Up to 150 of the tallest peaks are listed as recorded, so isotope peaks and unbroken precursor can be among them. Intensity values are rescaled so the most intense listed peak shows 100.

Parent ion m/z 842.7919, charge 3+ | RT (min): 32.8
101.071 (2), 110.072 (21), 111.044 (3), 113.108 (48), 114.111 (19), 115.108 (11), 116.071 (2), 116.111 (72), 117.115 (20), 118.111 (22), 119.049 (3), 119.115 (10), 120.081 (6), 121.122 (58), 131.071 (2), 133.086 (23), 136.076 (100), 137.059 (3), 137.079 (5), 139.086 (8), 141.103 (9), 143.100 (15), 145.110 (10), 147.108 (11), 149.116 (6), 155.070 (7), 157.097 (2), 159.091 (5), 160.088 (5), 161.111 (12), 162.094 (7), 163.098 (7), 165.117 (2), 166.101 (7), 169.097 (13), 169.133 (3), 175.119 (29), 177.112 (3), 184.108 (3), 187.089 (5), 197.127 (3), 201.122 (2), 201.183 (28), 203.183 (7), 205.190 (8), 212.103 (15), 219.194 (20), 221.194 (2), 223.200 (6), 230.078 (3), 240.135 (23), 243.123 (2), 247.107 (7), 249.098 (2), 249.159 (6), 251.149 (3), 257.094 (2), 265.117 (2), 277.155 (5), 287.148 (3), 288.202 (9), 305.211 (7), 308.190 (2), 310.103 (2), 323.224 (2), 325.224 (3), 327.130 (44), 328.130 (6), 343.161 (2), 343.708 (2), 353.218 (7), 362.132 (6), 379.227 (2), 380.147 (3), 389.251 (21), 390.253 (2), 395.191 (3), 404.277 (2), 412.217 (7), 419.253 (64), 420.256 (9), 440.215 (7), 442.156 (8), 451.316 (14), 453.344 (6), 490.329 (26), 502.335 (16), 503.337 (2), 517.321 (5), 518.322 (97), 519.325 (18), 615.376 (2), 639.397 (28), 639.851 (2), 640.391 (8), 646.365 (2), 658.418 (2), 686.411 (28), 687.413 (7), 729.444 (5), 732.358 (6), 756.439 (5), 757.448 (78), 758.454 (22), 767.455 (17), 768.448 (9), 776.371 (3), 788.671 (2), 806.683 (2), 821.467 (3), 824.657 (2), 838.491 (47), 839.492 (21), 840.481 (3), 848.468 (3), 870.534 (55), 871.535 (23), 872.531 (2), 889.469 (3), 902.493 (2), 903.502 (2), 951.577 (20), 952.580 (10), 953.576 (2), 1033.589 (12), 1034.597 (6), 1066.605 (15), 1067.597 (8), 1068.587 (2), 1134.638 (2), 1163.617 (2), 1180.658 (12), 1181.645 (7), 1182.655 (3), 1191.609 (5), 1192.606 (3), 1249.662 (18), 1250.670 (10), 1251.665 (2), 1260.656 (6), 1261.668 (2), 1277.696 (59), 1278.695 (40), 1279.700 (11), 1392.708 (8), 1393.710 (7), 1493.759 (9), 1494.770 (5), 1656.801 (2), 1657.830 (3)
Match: [iTRAQ8plex]-NVPAALYTDPNDIAQHLTLR
Match confidence: confident, 99%
PTMs: an iTRAQ 8-plex tag on the N-terminus
Formula: C105[13C]7H180N31[15N]O34
Calculated mass: 2525.3545 Da
Intensity explained: 80%
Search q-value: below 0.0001
Observed mass: 2525.354 Da
Order taken from the database: none
Ion assignments: y1 +R = 175.119 | y2 +L = 288.202 | y3 +T = 389.251 | y4 +L = 502.335 | y5 +H = 639.397 | y6 +Q = 767.455 | y7 +A = 838.491 | y8 +I = 951.577 | y9 +D = 1066.605 | y10 +N = 1180.658 | y11 +P = 1277.696 | y12 +D = 1392.708 | y13 +T = 1493.759 | y14 +Y = 1656.801 | b1 +[iTRAQ8plex]-N = 419.253 | b2 +V = 518.322 | b3 +P = 615.376 | b4 +A = 686.411 | b5 +A = 757.448 | b6 +L = 870.534 | b7 +Y = 1033.589 | b8 +T = 1134.638 | b9 +D = 1249.662 | y7-NH3 = 821.467 | y10-NH3 = 1163.617 | y11-NH3 = 1260.656 | a2 = 490.329 | a4 = 658.418 | PA-CO internal = 141.103 | PA internal = 169.097 | VP-CO internal = 169.133 | PN-CO internal = 184.108 | VP internal = 197.127 | PN internal = 212.103 | ND internal = 230.078 | PAA internal = 240.135 | YT-H2O internal = 247.107 | LY-CO internal = 249.159 | HL internal = 251.149 | YT internal = 265.117 | LY internal = 277.155 | DPN internal = 327.130 | NDI internal = 343.161 | PAAL internal = 353.218 | YTD-H2O internal = 362.132 | YTD internal = 380.147 | PNDI internal = 440.215 | DPND internal = 442.156 | immonium Q = 101.071 | immonium H = 110.072 | immonium Y = 136.076 | intact tag = 305.211 | tag reporter = 113.108 | tag reporter = 114.111 | tag reporter = 115.108 | tag reporter = 116.111 | tag reporter = 117.115 | tag reporter = 118.111 | tag reporter = 119.115 | tag reporter = 121.122 | immonium Y M+1 = 137.079 | DPN internal M+1 = 328.130 | y3 M+1 = 390.253 | b1 M+1 = 420.256 | y4 M+1 = 503.337 | b2 M+1 = 519.325 | b4 M+1 = 687.413 | b5 M+1 = 758.454 | y7 M+1 = 839.492 | b6 M+1 = 871.535 | b6 M+2 = 872.531 | y8 M+1 = 952.580 | y8 M+2 = 953.576 | b7 M+1 = 1034.597 | b9 M+1 = 1250.670 | b9 M+2 = 1251.665 | y11-NH3 M+1 = 1261.668 | y11 M+1 = 1278.695 | y11 M+2 = 1279.700 | y12 M+1 = 1393.710 | y13 M+1 = 1494.770

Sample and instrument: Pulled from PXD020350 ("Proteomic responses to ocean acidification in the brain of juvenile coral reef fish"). Organism: Acanthochromis polyacanthus. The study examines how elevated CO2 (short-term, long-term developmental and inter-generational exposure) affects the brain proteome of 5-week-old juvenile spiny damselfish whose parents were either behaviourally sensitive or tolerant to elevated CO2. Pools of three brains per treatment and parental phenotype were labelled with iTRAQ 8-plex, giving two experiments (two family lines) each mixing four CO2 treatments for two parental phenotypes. Whole brain proteins from AllPrep flow-through, acetone precipitated, urea lysis, trypsin digestion, Sep-Pak desalting, iTRAQ 8-plex labelling of pooled samples, SCX fractionation into 15 fractions, nanoLC-MS/MS on Q Exactive HF, positive mode, top-10 HCD, three technical replicates. Conditions of this sample: material: whole brain; time: juvenile, 5 weeks old; extract: protein, tryptic peptides, SCX fractionated; mixed channels: control and elevated CO2 (short-term, long-term, inter-generational) for sensitive and tolerant parental phenotypes. Digestion of the proteins employed trypsin. The mass spectrometer was Q Exactive HF.